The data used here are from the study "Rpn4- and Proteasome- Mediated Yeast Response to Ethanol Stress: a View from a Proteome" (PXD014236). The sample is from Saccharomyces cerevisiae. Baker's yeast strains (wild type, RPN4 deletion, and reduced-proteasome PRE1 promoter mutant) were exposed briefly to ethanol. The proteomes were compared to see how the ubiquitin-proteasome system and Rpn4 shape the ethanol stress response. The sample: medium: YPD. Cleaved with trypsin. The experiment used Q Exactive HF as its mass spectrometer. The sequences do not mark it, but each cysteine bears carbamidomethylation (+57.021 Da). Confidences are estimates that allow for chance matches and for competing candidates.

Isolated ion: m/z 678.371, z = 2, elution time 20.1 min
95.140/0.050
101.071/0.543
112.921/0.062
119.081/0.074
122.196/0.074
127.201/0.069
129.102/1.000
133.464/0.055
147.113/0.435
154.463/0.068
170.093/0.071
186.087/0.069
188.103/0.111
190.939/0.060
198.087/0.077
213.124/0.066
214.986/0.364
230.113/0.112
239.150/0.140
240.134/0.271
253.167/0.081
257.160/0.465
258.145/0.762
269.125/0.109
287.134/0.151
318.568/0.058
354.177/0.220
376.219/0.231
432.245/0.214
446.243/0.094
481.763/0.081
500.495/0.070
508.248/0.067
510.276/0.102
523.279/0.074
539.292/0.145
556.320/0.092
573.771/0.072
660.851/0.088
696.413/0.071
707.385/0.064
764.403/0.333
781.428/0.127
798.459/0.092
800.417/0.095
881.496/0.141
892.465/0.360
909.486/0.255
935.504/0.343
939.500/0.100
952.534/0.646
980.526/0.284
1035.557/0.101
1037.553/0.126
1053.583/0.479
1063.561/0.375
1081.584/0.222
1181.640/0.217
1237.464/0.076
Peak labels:
147.113 y(1) +K
376.219 y(3) +TQ
800.417 y(8)
287.134 b(3) +QSA
556.320 b(5) +IR
781.428 b(8) +PAG
909.486 b(9) +Q
980.526 b(10) +A
1081.584 b(11) +T
129.102 y(1)-H2O
257.160 y(2)-H2O
258.145 y(2)-NH3
939.500 y(9)-NH3
198.087 b(2)-H2O
269.125 b(3)-H2O
539.292 b(5)-NH3
707.385 b(7)-NH3
764.403 b(8)-NH3
892.465 b(9)-NH3
446.243 b(9)-H2O^2+
481.763 b(10)-H2O^2+
1063.561 b(11)-H2O
101.071 a(1)
188.103 a(2)
881.496 a(9)
952.534 a(10)
1053.583 a(11)
186.087 int GQ
230.113 int TQ
354.177 int PAGQ
Top hit: QSAIRPAGQATQK
Conf.: 0.99
Monoisotopic mass: 1354.7317 Da
Bonds covered: 7 of 12
Observed mass: 1354.727 Da
Specificity: one end was not made by the enzyme